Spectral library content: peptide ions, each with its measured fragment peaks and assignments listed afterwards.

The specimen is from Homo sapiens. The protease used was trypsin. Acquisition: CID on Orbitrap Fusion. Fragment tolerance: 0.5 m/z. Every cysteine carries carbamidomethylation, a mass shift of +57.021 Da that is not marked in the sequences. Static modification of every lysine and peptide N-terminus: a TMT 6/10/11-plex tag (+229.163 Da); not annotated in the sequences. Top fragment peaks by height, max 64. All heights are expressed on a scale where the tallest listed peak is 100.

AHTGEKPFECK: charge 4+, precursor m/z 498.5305
230.19	8	?
270.12	5	b3++
289.86	7	?
324.36	5	?
346.32	6	?
354.20	10	b5-H2O++
355.57	28	?
361.58	39	b6+++
363.33	18	b5++
374.10	6	?
376.28	17	y1
387.96	10	?
394.02	8	?
413.15	7	?
423.22	5	?
427.67	13	?
430.93	7	?
433.60	17	?
437.09	25	?
438.23	17	?
443.11	23	?
446.41	7	?
455.44	100	y5++
463.07	7	?
465.27	21	?
466.29	34	y7+++
467.41	8	?
471.65	13	?
476.13	5	?
477.07	14	?
478.52	9	?
480.05	47	?
481.28	5	?
482.13	8	?
483.07	12	?
483.90	7	?
484.86	8	?
486.08	55	b9+++
487.28	11	?
488.23	5	?
489.61	52	?
491.59	5	?
492.56	13	?
494.01	5	?
512.52	11	?
518.87	19	y9+++
532.17	6	?
533.13	64	?
536.34	40	y2
537.27	8	y2 iso1
539.36	14	b3
541.99	99	b6++
582.12	6	?
612.18	10	?
634.08	22	y6++
655.10	11	b8-H2O++
664.00	6	b8++
665.30	21	y3
698.47	10	y7++
727.11	18	y8++
728.73	7	?
812.12	5	?
909.17	11	?
910.13	6	?
Reliability: high

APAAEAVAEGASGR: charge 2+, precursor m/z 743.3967
230.19	6	?
273.30	4	a1
301.22	9	b1
376.28	2	?
400.26	2	?
447.30	7	y5
469.30	2	b3
540.42	3	b4
576.43	2	?
593.45	2	?
647.28	4	y7
662.64	2	?
669.38	9	b5
672.50	2	?
674.25	2	?
679.72	3	?
683.65	4	?
686.12	2	?
689.06	2	?
690.03	4	?
693.35	2	?
694.19	2	?
695.00	2	?
697.92	2	?
699.60	3	?
702.19	4	?
703.31	4	?
704.36	3	?
706.15	2	?
707.09	2	?
708.00	100	?
710.04	4	?
711.48	36	?
713.38	4	?
714.34	2	?
715.23	2	?
716.57	10	?
718.59	2	?
719.31	4	?
720.34	4	?
722.14	20	?
724.14	4	?
725.62	15	?
727.83	11	?
729.31	4	y8-NH3
730.91	2	?
732.02	9	?
734.42	16	precursor-H2O++
817.35	7	y9
835.99	2	?
839.42	6	b7
910.34	4	?
946.50	5	y10
1017.28	3	?
1039.51	8	b9
1185.34	36	y13
1186.45	9	y13 iso1
1214.31	2	?
1256.38	3	?
1327.42	2	?
1328.47	5	?
1329.42	3	?
1330.47	4	?
1331.47	4	?
Reliability: high